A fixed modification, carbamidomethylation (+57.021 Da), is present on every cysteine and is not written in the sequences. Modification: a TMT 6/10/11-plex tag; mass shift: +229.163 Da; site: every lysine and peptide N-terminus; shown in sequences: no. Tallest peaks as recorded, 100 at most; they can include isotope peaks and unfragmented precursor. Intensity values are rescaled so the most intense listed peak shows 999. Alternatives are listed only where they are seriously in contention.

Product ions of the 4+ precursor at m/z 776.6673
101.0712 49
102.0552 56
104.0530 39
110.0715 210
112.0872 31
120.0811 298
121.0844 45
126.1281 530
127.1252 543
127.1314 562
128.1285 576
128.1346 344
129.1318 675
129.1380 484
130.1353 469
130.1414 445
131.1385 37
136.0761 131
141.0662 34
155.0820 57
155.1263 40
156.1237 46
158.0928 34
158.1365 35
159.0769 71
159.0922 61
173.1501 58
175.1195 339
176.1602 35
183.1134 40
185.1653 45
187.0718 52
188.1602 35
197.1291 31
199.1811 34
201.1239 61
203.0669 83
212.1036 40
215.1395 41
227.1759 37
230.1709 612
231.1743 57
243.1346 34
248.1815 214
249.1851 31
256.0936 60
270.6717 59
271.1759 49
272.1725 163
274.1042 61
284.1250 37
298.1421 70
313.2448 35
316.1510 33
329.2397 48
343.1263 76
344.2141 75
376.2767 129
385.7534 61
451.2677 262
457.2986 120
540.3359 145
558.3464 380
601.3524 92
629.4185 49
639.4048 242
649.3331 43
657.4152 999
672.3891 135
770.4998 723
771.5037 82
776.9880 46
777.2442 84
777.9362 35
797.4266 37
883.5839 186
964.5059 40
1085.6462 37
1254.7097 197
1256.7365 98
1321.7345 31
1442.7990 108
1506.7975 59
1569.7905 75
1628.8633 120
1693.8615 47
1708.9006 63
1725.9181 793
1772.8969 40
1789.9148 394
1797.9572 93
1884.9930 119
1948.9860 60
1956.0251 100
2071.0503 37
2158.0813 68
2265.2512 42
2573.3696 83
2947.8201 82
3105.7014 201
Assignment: NLTVILSDASAPGEGEHKIM(+15.99)DYIR (prob. 99%)
Chemical formula: C130[13C]8H225N33[15N]2O43S; Calculated mass: 3102.6425 Da; Precursor mass error: -0.8 ppm; Intensity explained: 78%; Backbone bonds with an ion: 11 of 23; Protein match: 5'-3' exoribonuclease 2 (XRN2, Q9H0D6); Position in protein: 190-213; Organism: Homo sapiens; Order taken from the database: S7-D8, A9-A11, P12-E14, G15-D21, Y22-I23
Assigned peaks: immonium E = 102.0552 | immonium M = 104.0530 | immonium H = 110.0715 | immonium R-NH3 = 112.0872 | tag reporter = 126.1281 | tag reporter = 127.1252 | tag reporter = 127.1314 | tag reporter = 128.1285 | tag reporter = 128.1346 | tag reporter = 129.1318 | tag reporter = 129.1380 | tag reporter = 130.1353 | tag reporter = 130.1414 | tag reporter = 131.1385 | immonium Y = 136.0761 | AS-H2O internal = 141.0662 | PG internal = 155.0820 | y1-NH3 = 158.0928 | AS internal = 159.0769 | y1 = 175.1195 | TV-H2O internal = 183.1134 | DA internal = 187.0718 | LT-H2O internal = 197.1291 | IL-CO internal = 199.1811 | TV internal = 201.1239 | SD internal = 203.0669 | LT internal = 215.1395 | IL internal = 227.1759 | whole tag = 230.1709 | whole tag 13C = 231.1743 | SDA-H2O internal = 256.0936 | SDA internal = 274.1042 | PGE internal = 284.1250 | LSD-H2O internal = 298.1421 | LSD internal = 316.1510 | b1 = 344.2141 | y3 = 451.2677 | b2 = 457.2986 | b3-H2O = 540.3359 | b3 = 558.3464 | a4 = 629.4185 | b4-H2O = 639.4048 | y5-CH4SO = 649.3331 | b4 = 657.4152 | b5 = 770.4998 | b5 13C = 771.5037 | b6 = 883.5839 | b8 = 1085.6462 | y8-CH4SO = 1256.7365 | y10-CH4SO = 1442.7990 | y10 = 1506.7975 | y12-CH4SO = 1628.8633 | y13-CH4SO = 1725.9181 | y13-NH3 = 1772.8969 | y13 = 1789.9148

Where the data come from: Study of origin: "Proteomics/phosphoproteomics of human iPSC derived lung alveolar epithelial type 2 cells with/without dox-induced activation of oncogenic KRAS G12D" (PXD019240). Source organism: Homo sapiens. Recorded for this sample: strain: iPSC line with NKX2-1 GFP and SFTPC tdTomato reporters; material: iPSC-derived alveolar epithelial type 2 cells; genotype: doxycycline-inducible KRAS G12D in AAVS1; extract: whole proteome; tmt mix: doxycycline vs vehicle. For digestion, trypsin was used. The mass spectrometer used for acquisition was Q Exactive HF-X. Processing: isotope clusters collapsed and converted to charge 1; other peaks left as measured.